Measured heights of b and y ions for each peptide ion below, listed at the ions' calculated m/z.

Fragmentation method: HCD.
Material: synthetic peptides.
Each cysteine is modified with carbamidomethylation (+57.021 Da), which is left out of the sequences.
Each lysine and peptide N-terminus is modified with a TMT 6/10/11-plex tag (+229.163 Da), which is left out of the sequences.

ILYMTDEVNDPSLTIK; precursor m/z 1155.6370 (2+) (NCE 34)
343.254  390 [b1]
376.276  410 [y1]
456.338  400 [b2]
489.360  180 [y2]
590.407  240 [y3]
619.402  310 [b3]
703.492  80 [y4]
750.442  190 [b4]
790.524  30 [y5]
851.490  100 [b5]
887.576  999 [y6]
966.517  270 [b6]
1002.603  60 [y7]
1095.559  190 [b7]
1116.646  120 [y8]
1194.628  130 [b8]
1215.715  60 [y9]
1308.671  60 [b9]
1344.757  70 [y10]
1423.698  360 [b10]
1560.832  50 [y12]

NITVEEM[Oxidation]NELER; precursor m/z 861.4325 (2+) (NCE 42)
175.119  709 [y1]
304.162  80 [y2]
344.213  999 [b1]
417.246  200 [y3]
457.297  340 [b2]
546.288  40 [y4]
558.345  400 [b3]
657.413  230 [b4]
660.331  90 [y5]
786.456  250 [b5]
915.498  130 [b6]

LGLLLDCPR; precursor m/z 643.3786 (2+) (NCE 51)
175.119  999 [y1]
272.172  370 [y2]
343.254  420 [b1]
400.276  959 [b2]
432.202  699 [y3]
513.360  979 [b3]
547.229  40 [y4]
626.444  450 [b4]
660.313  30 [y5]
739.528  30 [b5]
773.397  20 [y6]
854.555  100 [b6]
943.503  30 [y8]

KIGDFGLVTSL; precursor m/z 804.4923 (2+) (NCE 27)
219.134  60 [y2]
320.182  70 [y3]
419.250  20 [y4]
510.318  20 [b5^2]
538.829  40 [b6^2]
587.428  30 [b1]
595.371  380 [b7^2]
644.905  999 [b8^2]
695.429  739 [b9^2]
700.512  10 [b2]
736.424  40 [y7]
738.945  370 [b10^2]
872.561  90 [b4]
1019.629  20 [b5]
1189.734  50 [b7]
1288.803  50 [b8]

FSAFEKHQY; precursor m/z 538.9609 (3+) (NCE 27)
182.081  20 [y1]
310.140  90 [y2]
377.239  20 [b1]
402.732  70 [y4^2]
447.199  90 [y3]
464.271  20 [b2]
467.253  20 [y5^2]
535.308  130 [b3]
540.787  20 [y6^2]
576.306  20 [y7^2]
584.842  999 [b6^2]
619.822  20 [y8^2]
653.371  959 [b7^2]
682.376  70 [b4]
717.401  10 [b8^2]
804.457  30 [y4]
811.419  90 [b5]
933.499  10 [y5]

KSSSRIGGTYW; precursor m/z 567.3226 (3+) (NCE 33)
205.097  999 [y1]
294.218  190 [b1^2]
337.734  90 [b2^2]
368.160  280 [y2]
381.250  60 [b3^2]
424.766  40 [b4^2]
502.816  90 [b5^2]
587.869  40 [b7^2]
616.380  80 [b8^2]
666.904  390 [b9^2]
748.435  340 [b10^2]
1026.500  20 [y9]
1113.532  60 [y10]

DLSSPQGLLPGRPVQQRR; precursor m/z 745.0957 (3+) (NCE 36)
175.119  999 [y1]
331.220  30 [y2]
345.197  220 [b1]
392.233  10 [y6^2]
459.279  20 [y3]
545.313  110 [b3]
587.337  10 [y4]
632.345  210 [b4]
686.406  10 [y5]
725.914  100 [b12^2]
783.458  60 [y6]
801.471  70 [y14^2]
823.975  10 [b14^2]
844.987  30 [y15^2]
857.457  50 [b6]
888.004  30 [b15^2]
888.503  90 [y16^2]
914.478  190 [b7]
945.045  140 [y17^2]
952.034  70 [b16^2]
1027.562  150 [b8]
1030.084  519 [b17^2]
1140.646  110 [b9]

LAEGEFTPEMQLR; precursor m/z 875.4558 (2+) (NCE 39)
175.119  749 [y1]
288.203  130 [y2]
343.254  999 [b1]
414.291  539 [b2]
416.262  100 [y3]
543.334  440 [b3]
547.302  559 [y4]
600.355  200 [b4]
676.345  30 [y5]
729.398  699 [b5]
773.397  330 [y6]
874.445  90 [y7]
876.466  380 [b6]
977.514  410 [b7]
1021.514  190 [y8]
1150.556  40 [y9]
1203.609  120 [b9]
1207.578  270 [y10]
1334.650  20 [b10]
1336.620  100 [y11]
1407.657  210 [y12]

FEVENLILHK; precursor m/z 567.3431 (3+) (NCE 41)
257.171  440 [y2^2]
313.713  60 [y3^2]
376.276  709 [y1]
377.239  60 [b1]
506.281  360 [b2]
513.335  649 [y2]
605.350  360 [b3]
626.419  420 [y3]
734.392  589 [b4]
739.503  80 [y4]
848.435  999 [b5]
852.587  10 [y5]
961.519  300 [b6]
1074.603  50 [b7]

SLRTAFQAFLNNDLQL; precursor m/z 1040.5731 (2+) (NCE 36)
132.102  20 [y1]
260.160  70 [y2]
317.202  40 [b1]
373.245  10 [y3]
430.286  20 [b2]
552.822  190 [b8^2]
586.387  30 [b3]
626.356  300 [b9^2]
682.898  190 [b10^2]
687.435  20 [b4]
739.919  180 [b11^2]
758.472  30 [b5]
796.941  130 [b12^2]
854.454  999 [b13^2]
905.541  70 [b6]
910.996  130 [b14^2]
975.026  100 [b15^2]
1033.599  100 [b7]
1104.636  100 [b8]
1251.705  140 [b9]
1364.789  80 [b10]
1478.832  60 [b11]
1592.875  10 [b12]
1707.902  110 [b13]

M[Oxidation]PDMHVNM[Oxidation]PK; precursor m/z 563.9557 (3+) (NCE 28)
376.276  91 [y1]
429.196  818 [b5^2]
473.328  999 [y2]
478.730  363 [b6^2]
485.771  91 [y6^2]
535.752  454 [b7^2]
551.291  908 [y7^2]
589.285  545 [b3]
609.269  545 [b8^2]
620.364  91 [y3]
720.326  182 [b4]
734.407  454 [y4]
833.475  91 [y5]
857.385  91 [b5]

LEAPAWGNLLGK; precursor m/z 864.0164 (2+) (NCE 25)
343.254  320 [b1]
376.276  130 [y1]
433.297  390 [y2]
472.297  679 [b2]
543.334  999 [b3]
546.381  220 [y3]
592.853  150 [y9^2]
628.372  60 [y10^2]
640.387  40 [b4]
659.465  90 [y4]
711.424  220 [b5]
773.508  80 [y5]
830.530  390 [y6]

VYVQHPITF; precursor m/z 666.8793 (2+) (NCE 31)
166.086  20 [y1]
267.134  160 [y2]
329.239  60 [b1]
380.218  10 [y3]
428.748  559 [b5^2]
477.271  380 [y4]
492.302  100 [b2]
533.816  270 [b7^2]
584.340  100 [b8^2]
591.370  180 [b3]
614.330  20 [y5]
719.429  999 [b4]
856.488  729 [b5]